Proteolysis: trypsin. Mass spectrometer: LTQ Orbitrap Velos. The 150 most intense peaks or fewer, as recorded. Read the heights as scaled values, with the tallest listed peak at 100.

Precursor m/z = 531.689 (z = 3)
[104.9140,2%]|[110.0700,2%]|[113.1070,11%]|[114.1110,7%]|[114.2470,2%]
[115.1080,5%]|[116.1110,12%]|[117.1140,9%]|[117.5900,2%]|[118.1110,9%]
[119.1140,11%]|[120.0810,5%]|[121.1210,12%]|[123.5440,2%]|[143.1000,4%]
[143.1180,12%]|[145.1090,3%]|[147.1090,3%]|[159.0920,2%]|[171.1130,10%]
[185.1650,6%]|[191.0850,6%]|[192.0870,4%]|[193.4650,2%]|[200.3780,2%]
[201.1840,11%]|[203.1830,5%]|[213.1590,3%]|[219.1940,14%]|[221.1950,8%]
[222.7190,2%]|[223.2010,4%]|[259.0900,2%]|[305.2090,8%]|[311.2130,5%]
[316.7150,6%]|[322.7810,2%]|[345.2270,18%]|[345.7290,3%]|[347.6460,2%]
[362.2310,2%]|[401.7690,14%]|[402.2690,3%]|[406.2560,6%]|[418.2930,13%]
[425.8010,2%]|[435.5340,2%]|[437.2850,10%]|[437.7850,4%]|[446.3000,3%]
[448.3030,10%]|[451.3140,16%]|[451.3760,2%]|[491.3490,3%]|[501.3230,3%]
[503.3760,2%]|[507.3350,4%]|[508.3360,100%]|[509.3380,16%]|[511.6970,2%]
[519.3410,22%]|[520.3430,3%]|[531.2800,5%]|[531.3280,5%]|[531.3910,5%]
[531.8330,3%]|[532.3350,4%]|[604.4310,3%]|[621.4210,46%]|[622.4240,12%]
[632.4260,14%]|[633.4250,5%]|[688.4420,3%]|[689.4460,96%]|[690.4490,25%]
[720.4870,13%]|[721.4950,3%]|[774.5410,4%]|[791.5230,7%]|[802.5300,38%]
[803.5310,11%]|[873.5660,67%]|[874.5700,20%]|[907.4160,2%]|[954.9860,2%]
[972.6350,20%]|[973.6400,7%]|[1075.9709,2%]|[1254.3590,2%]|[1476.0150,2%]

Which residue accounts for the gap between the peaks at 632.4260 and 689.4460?
Measured gap 57.0200 versus residue mass 57.0215: a match to glycine (G).

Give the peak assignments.
- y1, 451.3140
- y2, 508.3360
- y3, 621.4210
- y3(2+), 311.2130
- y4, 720.4870
- y5, 791.5230
- b1, 406.2560
- b2, 519.3410
- b3, 632.4260
- b4, 689.4460
- b5, 802.5300
- b6, 873.5660
- b7, 972.6350
- a2, 491.3490
- a3, 604.4310
- int LG-CO, 143.1180
- int LG, 171.1130
- int VL-CO, 185.1650
- int VL, 213.1590
- tag ion, 305.2090
- reporter, 113.1070
- reporter, 114.1110
- reporter, 115.1080
- reporter, 116.1110
- reporter, 117.1140
- reporter, 118.1110
- reporter, 119.1140
- reporter, 121.1210
- y2 M+1, 509.3380
- b2 M+1, 520.3430
- y3 M+1, 622.4240
- b3 M+1, 633.4250
- b4 M+1, 690.4490
- y4 M+1, 721.4950
- b5 M+1, 803.5310
- b6 M+1, 874.5700
- b7 M+1, 973.6400

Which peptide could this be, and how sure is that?
[+304.2054]-TLLGIAVLGK[+304.2054], 0.99

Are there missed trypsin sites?
No missed sites.